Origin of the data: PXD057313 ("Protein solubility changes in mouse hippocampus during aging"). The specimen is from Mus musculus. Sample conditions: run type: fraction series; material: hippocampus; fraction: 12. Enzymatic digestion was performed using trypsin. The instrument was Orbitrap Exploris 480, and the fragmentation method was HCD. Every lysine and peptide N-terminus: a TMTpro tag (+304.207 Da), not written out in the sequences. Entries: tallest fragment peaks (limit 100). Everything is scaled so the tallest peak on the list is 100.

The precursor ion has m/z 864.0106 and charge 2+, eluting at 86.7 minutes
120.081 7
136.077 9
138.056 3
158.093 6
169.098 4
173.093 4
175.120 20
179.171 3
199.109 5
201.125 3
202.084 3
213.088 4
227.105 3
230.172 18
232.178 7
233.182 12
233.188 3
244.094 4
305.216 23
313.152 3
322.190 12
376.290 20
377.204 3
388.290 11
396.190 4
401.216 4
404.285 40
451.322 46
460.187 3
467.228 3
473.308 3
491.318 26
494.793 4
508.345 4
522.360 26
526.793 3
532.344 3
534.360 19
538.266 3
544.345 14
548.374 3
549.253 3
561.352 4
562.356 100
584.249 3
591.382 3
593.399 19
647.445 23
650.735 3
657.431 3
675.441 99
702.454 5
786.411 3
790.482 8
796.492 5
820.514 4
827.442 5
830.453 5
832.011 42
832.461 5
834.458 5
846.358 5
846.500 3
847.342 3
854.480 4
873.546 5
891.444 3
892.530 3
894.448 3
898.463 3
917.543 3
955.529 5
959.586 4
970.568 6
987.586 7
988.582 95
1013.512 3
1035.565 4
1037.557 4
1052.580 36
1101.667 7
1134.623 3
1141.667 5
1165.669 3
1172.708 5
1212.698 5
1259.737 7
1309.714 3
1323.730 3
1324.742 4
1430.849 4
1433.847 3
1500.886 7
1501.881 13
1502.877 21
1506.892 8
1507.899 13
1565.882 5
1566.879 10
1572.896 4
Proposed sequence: VSAIPTNM[Oxidation]AAK - 99%
Modifications: oxidation on M8
Error: +7.1 ppm
Matched intensity: 68%
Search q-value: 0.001
Protein: Zinc finger RNA-binding protein (Zfr, O88532)
Position in protein: 485-495
Neutral mass: 1726.007 Da
Assignments:
451.322 → y1
522.360 → y2
593.399 → y3
854.480 → y5
955.529 → y6
1052.580 → y7
526.793 → y7^2+
1165.669 → y8
1323.730 → y10
404.285 → b1
491.318 → b2
562.356 → b3
675.441 → b4
873.546 → b6
987.586 → b7
1134.623 → b8
790.482 → y5-CH4SO
988.582 → y7-CH4SO
494.793 → y7-CH4SO^2+
1101.667 → y8-CH4SO
1172.708 → y9-CH4SO
1259.737 → y10-CH4SO
473.308 → b2-H2O
544.345 → b3-H2O
657.431 → b4-H2O
970.568 → b7-NH3
1141.667 → b9-CH4SO
1212.698 → b10-CH4SO
376.290 → a1
534.360 → a3
647.445 → a4
959.586 → a7
832.011 → precursor-CH4SO^2+
199.109 → internal PT
313.152 → internal PTN
460.187 → internal PTNM[Oxidation]
305.216 → cleaved tag
1324.742 → y10 iso1